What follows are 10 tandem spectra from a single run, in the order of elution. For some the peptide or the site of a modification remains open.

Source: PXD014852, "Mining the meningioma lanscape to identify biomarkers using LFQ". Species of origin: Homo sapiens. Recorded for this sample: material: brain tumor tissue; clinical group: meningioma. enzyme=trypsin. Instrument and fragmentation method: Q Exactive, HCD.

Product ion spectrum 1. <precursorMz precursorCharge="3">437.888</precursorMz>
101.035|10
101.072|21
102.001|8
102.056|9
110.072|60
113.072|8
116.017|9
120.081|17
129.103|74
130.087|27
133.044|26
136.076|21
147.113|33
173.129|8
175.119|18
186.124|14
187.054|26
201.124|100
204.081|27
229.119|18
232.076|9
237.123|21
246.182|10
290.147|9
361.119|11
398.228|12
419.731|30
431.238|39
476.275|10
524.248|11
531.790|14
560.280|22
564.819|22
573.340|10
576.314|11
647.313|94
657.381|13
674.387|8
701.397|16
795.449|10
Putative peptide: C[Carbamidomethyl]AELHQNVNVK, probability 0.99
Modified residues: carbamidomethylation on C1
Bonds covered: 8 of 10
Stretches of unproven order: N7-N9
Identified fragments: 147.113: y1, 246.182: y2, 573.340: y5, 701.397: y6, 419.731: y7^2, 476.275: y8^2, 576.314: y10^2, 232.076: b2, 361.119: b3, 129.103: y1-H2O, 130.087: y1-NH3, 531.790: y9-H2O^2, 133.044: a1, 204.081: a2, 101.072: immonium Q, 102.056: immonium E, 110.072: immonium H

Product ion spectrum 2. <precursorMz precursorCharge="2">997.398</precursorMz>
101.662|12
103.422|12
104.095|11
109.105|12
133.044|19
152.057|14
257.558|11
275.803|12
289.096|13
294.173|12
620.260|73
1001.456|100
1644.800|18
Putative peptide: C[Carbamidomethyl]QC[Carbamidomethyl]SDNIDPNAVGNC[Carbamidomethyl]NR, probability 0.60
Identified fragments: 620.260: y5, 1001.456: y9, 289.096: b2, 133.044: a1

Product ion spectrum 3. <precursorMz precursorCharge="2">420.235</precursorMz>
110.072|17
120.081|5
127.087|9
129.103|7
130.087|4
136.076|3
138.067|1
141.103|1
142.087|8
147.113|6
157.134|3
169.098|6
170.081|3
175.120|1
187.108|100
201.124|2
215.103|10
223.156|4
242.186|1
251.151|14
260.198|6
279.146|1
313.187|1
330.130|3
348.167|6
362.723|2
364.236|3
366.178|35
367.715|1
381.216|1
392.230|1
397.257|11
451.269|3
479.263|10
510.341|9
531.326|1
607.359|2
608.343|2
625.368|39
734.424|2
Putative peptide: DVDLHLK, probability 0.99
Modified residues: none
Bonds covered: 6 of 6
Stretches of unproven order: none
Identified fragments: 147.113: y1, 260.198: y2, 397.257: y3, 510.341: y4, 625.368: y5, 313.187: y5^2, 362.723: y6^2, 215.103: b2, 330.130: b3, 129.103: y1-H2O, 130.087: y1-NH3, 242.186: y2-H2O, 607.359: y5-H2O, 608.343: y5-NH3, 187.108: a2, 223.156: int LH-CO, 251.151: int LH, 364.236: int LHL, 366.178: int DLH, 479.263: int DLHL, 110.072: immonium H

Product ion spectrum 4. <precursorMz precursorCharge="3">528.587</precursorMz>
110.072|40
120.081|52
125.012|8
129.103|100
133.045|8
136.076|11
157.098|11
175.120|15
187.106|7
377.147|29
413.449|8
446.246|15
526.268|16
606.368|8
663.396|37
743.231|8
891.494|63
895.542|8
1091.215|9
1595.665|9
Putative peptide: GVNDFC[Carbamidomethyl]PMGFGVKR, probability 0.90
Modified residues: carbamidomethylation on C6
Bonds covered: 6 of 13
Stretches of unproven order: G1-V2, N3-F5, P7-M8, F10-K13
Identified fragments: 175.120: y1, 606.368: y5, 663.396: y6, 891.494: y8, 446.246: y8^2, 526.268: y9^2, 157.098: b2, 129.103: a2, 377.147: int NDF, 120.081: immonium F, 133.045: immonium C(cam)

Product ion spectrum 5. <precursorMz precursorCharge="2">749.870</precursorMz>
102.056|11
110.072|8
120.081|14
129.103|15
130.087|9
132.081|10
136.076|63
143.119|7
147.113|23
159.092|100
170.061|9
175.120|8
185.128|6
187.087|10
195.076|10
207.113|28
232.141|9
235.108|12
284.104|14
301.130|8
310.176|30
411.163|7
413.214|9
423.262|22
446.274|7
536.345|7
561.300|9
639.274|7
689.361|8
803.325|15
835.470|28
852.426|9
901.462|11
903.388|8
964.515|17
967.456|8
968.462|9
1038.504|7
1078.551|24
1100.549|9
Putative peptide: YAWNEGNQIIYK, probability 0.99
Modified residues: none
Bonds covered: 8 of 11
Stretches of unproven order: Y1-A2, G6-Q8
Identified fragments: 147.113: y1, 310.176: y2, 423.262: y3, 536.345: y4, 835.470: y7, 964.515: y8, 1078.551: y9, 235.108: b2, 129.103: y1-H2O, 130.087: y1-NH3, 207.113: a2, 301.130: int WN, 413.214: int GNQI, 102.056: immonium E, 136.076: immonium Y, 159.092: immonium W

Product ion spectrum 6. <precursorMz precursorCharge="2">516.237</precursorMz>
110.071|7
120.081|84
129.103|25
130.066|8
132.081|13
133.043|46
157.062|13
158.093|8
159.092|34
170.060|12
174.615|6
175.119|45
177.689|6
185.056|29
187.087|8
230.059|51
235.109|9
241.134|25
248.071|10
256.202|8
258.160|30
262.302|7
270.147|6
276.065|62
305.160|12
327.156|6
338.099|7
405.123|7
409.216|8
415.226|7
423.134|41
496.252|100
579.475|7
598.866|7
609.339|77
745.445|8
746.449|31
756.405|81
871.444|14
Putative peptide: C[Carbamidomethyl]DFLSSFR, probability 0.99
Modified residues: carbamidomethylation on C1
Bonds covered: 6 of 7
Stretches of unproven order: S6-F7
Identified fragments: 175.119: y1, 409.216: y3, 496.252: y4, 609.339: y5, 756.405: y6, 871.444: y7, 276.065: b2, 423.134: b3, 158.093: y1-NH3, 305.160: y2-NH3, 405.123: b3-H2O, 133.043: a1, 248.071: a2, 235.109: int SF, 120.081: immonium F

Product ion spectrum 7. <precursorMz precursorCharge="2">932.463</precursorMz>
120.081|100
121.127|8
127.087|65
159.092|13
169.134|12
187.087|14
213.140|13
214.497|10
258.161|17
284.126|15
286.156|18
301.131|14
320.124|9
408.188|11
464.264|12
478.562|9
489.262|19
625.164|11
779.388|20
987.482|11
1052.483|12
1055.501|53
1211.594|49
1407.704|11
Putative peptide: VWNGPVGVFEWEAFAR, probability 0.90
Modified residues: none
Bonds covered: 6 of 15
Stretches of unproven order: V1-W2, N3-G4, P5-V6, G7-V8, F9-E10, W11-E12, A13-R16
Identified fragments: 464.264: y4, 779.388: y6, 1055.501: y8, 1211.594: y10, 1407.704: y12, 286.156: b2, 258.161: a2, 301.131: int WN, 120.081: immonium F, 159.092: immonium W

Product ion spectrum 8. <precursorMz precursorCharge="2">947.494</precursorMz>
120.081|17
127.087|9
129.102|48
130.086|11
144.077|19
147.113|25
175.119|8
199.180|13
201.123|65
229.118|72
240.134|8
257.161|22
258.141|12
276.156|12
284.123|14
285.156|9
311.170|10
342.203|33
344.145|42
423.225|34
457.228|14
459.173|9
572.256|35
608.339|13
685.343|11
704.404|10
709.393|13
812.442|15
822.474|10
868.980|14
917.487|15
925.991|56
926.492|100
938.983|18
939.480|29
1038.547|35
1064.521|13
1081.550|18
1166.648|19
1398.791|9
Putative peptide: DLLDDLK[Carbamyl]SELTGKFEK, probability 0.85
Modified residues: carbamylation on K7
Bonds covered: 12 of 15
Stretches of unproven order: D1-L2, S8-E9, G12-K13
Identified fragments: 147.113: y1, 276.156: y2, 423.225: y3, 608.339: y5, 709.393: y6, 822.474: y7, 1038.547: y9, 229.118: b2, 342.203: b3, 457.228: b4, 572.256: b5, 685.343: b6, 129.102: y1-H2O, 130.086: y1-NH3, 258.141: y2-H2O, 201.123: a2, 938.983: p-NH3^2, 344.145: int LDD, 120.081: immonium F, 939.480: p-NH3^2+i

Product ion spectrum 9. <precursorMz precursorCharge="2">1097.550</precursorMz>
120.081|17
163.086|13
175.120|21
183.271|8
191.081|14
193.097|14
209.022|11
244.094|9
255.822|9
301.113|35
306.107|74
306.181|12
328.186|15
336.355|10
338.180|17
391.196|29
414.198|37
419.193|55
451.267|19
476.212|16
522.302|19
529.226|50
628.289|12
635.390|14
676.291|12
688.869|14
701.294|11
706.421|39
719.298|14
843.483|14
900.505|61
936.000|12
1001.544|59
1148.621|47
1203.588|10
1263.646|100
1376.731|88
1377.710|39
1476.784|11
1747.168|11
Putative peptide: [Carbamyl]-FDLGQDVIDFTGHALALYR, probability 0.90
Modified residues: carbamylation on the N-terminus
Bonds covered: 17 of 18
Stretches of unproven order: Q5-D6
Identified fragments: 175.120: y1, 338.180: y2, 451.267: y3, 522.302: y4, 635.390: y5, 706.421: y6, 843.483: y7, 900.505: y8, 1001.544: y9, 1148.621: y10, 1263.646: y11, 1376.731: y12, 688.869: y12^2, 191.081: b1, 306.107: b2, 419.193: b3, 476.212: b4, 719.298: b6, 936.000: y17-H2O^2, 701.294: b6-H2O, 163.086: a1, 391.196: a3, 244.094: int QD, 301.113: int GQD, 328.186: int DVI, 414.198: int DLGQ, 120.081: immonium F

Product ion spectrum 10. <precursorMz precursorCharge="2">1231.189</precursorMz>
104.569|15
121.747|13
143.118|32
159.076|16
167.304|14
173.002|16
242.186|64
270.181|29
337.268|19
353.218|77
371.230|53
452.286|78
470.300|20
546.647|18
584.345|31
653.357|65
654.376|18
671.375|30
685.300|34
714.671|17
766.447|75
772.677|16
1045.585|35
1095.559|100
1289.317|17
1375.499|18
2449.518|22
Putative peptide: [Carbamidomethyl]-IVTVNSILGIISVPLSIGYC[Carbamidomethyl]ASK, probability 0.40
Identified fragments: 685.300: y6, 1095.559: y10, 270.181: b2, 371.230: b3, 470.300: b4, 584.345: b5, 671.375: b6, 353.218: b3-H2O, 452.286: b4-H2O, 653.357: b6-H2O, 766.447: b7-H2O, 143.118: a1, 242.186: a2, 159.076: int AS